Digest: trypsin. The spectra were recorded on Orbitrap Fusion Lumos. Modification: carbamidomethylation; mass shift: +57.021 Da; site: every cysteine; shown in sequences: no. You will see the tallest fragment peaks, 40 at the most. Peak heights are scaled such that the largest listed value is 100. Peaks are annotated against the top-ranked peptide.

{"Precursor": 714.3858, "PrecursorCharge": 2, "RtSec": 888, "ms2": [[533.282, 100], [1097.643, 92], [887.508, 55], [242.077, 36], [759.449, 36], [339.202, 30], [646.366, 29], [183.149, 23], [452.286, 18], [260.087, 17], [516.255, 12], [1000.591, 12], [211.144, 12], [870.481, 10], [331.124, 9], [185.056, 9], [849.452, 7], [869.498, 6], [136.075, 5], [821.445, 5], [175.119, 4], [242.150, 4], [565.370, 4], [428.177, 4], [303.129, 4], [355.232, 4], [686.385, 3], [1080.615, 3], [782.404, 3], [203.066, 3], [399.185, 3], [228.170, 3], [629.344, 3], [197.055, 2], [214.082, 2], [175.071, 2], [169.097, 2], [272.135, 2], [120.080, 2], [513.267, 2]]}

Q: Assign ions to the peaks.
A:
ion	m/z
F immonium	120.080
internal AP	169.097
a2	175.071
y1	175.119
internal PI-CO	183.149
b2-H2O	185.056
b2	203.066
internal PI	211.144
b3-H2O	242.077
internal IQ	242.150
b3	260.087
y2-NH3	272.135
a4	303.129
b4	331.124
internal PIQ	339.202
internal IQL	355.232
b5	428.177
internal PIQL	452.286
y4-NH3	516.255
y4	533.282
internal PIQLI	565.370
y5-NH3	629.344
y5	646.366
y6	759.449
b8	782.404
y7-NH3	870.481
y7	887.508
y8	1000.591
y9-NH3	1080.615
y9	1097.643

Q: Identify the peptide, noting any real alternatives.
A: DSGAPIQLIPFNR [99%]

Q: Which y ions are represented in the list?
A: y1, y4, y5, y6, y7, y8 and y9.

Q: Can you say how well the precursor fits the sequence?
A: Using the theoretical m/z of 714.3857, one obtains an error of +0.1 ppm.

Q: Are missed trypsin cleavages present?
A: No missed sites.